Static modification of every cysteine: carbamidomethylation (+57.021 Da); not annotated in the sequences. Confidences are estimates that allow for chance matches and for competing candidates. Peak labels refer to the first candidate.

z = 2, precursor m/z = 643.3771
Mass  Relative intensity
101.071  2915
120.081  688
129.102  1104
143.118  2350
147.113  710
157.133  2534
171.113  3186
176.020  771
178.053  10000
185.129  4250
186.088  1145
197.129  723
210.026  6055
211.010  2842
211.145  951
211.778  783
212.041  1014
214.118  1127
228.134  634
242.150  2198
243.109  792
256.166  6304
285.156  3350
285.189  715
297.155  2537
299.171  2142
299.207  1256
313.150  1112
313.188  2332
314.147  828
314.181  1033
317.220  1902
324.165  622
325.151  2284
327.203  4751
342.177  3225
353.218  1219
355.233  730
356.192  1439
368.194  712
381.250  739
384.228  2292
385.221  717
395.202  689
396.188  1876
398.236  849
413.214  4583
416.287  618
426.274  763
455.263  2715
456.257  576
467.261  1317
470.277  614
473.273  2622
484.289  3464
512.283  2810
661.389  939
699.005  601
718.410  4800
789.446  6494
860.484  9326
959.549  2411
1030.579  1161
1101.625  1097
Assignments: 147.113 is y1 +K, 317.220 is y3 +GI, 416.287 is y4 +V, 661.389 is y7 +GTS, 718.410 is y8 +G, 789.446 is y9 +A, 860.484 is y10 +A, 959.549 is y11 +V, 1030.579 is y12 +A, 1101.625 is y13 +A, 185.129 is b2 +AL, 256.166 is b3 +A, 327.203 is b4 +A, 426.274 is b5 +V, 129.102 is y1-H2O, 299.207 is y3-H2O, 157.133 is a2, 186.088 is internal AGG, 242.150 is internal AAV, 299.171 is internal VAAG, 313.188 is internal AAVA, 355.233 is internal LAAV
Candidate: ALAAVAAGGTSVGIK - 99%
Modifications: none | Calculated mass: 1284.7402 Da | Precursor error: -0.4 ppm | Explained intensity: 42% | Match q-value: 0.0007 | Neutral mass: 1284.740 Da | Order not fixed by the main ion series: A1-L2, G9-S11, G13-I14

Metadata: The protease here was trypsin. Instrument = Q Exactive; fragmentation = HCD.